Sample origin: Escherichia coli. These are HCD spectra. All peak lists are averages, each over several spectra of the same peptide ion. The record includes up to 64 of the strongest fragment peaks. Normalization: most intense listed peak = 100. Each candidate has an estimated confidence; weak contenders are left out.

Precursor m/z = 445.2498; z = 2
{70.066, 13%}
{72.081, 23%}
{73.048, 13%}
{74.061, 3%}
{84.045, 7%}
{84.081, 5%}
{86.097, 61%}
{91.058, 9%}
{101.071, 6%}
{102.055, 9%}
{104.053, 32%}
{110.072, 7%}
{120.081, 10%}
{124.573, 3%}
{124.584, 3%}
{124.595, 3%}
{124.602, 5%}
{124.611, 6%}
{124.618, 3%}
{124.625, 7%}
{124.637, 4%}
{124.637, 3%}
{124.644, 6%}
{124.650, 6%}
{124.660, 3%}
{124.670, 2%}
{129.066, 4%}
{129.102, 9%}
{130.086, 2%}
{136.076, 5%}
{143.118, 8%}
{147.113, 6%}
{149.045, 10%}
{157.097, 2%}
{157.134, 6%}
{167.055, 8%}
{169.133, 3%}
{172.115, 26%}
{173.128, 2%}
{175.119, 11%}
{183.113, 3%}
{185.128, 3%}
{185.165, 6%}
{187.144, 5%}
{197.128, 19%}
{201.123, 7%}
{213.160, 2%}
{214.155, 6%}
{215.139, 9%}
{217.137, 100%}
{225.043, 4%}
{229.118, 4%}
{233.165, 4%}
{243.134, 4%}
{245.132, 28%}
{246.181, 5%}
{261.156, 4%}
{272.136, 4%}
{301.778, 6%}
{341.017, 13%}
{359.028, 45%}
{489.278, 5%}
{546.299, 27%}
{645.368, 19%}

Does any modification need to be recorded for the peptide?
None to report.

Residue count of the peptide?
8 residues in total.

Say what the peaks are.
ion	m/z
imm(V)	72.081
imm(L/I)	86.097
imm(M)	104.053
int(VG-CO)	129.102
int(VG)	157.097
int(SI-CO)	173.128
y1	175.119
int(SI-H2O)	183.113
int(LV-CO)	185.165
int(SI)	201.123
int(LV)	213.160
a2	217.137
b2	245.132
y2-NH3	272.136
y4	489.278
y5	546.299
y6	645.368

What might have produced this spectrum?
MLVGSINR
How sure: confident, 99%